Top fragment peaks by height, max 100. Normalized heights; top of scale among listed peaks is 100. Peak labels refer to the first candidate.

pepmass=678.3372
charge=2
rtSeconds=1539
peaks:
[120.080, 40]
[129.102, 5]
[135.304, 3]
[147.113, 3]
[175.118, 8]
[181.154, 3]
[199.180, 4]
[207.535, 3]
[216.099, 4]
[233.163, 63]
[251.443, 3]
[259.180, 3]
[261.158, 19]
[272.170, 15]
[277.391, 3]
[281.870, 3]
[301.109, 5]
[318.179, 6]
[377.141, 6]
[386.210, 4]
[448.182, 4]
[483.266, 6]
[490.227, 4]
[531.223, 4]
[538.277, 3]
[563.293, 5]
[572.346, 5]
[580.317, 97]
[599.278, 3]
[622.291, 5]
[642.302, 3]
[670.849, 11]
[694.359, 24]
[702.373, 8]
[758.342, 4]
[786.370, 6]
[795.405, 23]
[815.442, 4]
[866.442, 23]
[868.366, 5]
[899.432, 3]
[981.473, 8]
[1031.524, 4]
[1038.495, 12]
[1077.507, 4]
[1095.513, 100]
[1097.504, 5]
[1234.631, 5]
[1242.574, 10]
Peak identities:
mz,ion
175.118,y1
272.170,y2
386.210,y3
483.266,y4
580.317,y5
694.359,y6
795.405,y7
866.442,y8
981.473,y9
1038.495,y10
1095.513,y11
1242.574,y12
261.158,b2
318.179,b3
490.227,b5
563.293,y5-NH3
1077.507,y11-H2O
758.342,b8-H2O
233.163,a2
216.099,int. TN
377.141,int. FGGD
120.080,Imm-F
Sequence: IFGGDATNPPNPR (confidence 99%)
Mods: none; Intensity explained: 81%; Bonds covered: 12 of 12; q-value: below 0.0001; From protein: SUMO-activating enzyme subunit uba-2 (uba-2, Q9NAN1); Location: 418-430; Precursor neutral mass: 1354.660 Da; Residues whose order the peaks leave open: none

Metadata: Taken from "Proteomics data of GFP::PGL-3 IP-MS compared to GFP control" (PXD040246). The sample material stems from Caenorhabditis elegans. Sample details: material: embryos; treatment: heat stress (26 °C); extract: GFP-Trap immunoprecipitation. The digest was prepared with trypsin. The spectra come from Orbitrap Exploris 480, and fragmentation was by HCD.